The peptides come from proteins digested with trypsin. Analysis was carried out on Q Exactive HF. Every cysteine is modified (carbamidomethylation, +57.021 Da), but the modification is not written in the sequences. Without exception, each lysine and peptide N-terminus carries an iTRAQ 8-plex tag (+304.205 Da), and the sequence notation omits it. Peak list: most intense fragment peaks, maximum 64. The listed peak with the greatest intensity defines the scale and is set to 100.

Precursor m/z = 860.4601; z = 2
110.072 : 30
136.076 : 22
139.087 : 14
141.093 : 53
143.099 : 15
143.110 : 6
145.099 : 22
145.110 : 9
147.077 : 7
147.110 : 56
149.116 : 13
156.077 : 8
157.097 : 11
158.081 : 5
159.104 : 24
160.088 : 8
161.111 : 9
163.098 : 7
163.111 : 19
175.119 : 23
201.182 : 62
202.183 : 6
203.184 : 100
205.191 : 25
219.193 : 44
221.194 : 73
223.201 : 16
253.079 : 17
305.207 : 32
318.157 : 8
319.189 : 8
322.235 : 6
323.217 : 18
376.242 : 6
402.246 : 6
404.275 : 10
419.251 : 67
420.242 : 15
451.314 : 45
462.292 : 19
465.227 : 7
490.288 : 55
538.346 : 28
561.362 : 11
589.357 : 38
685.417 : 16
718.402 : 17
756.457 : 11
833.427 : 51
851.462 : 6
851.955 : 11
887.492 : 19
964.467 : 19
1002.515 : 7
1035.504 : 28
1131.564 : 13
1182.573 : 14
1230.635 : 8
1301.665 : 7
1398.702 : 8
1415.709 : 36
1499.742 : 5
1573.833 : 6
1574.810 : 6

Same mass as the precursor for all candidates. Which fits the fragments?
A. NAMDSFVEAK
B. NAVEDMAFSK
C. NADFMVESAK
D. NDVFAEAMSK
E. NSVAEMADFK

Option B, NAVEDMAFSK. Match counts for b and y ions: 5 for A, 17 for B, 5 for C, 6 for D and 3 for E.

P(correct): 99%
Peak labels: 419.251 b1 | 490.288 b2 | 833.427 b5 | 451.314 y1 | 589.357 b3 | 538.346 y2 | 1035.504 b7 | 462.292 a2 | 964.467 b6 | 887.492 y5 | 718.402 b4 | 685.417 y3 | 1182.573 b8 | 1131.564 y7 | 756.457 y4 | 851.955 parent-NH3++ | 561.362 a3 | 1230.635 y8 | 1002.515 y6 | 1301.665 y9 | 851.462 parent-H2O++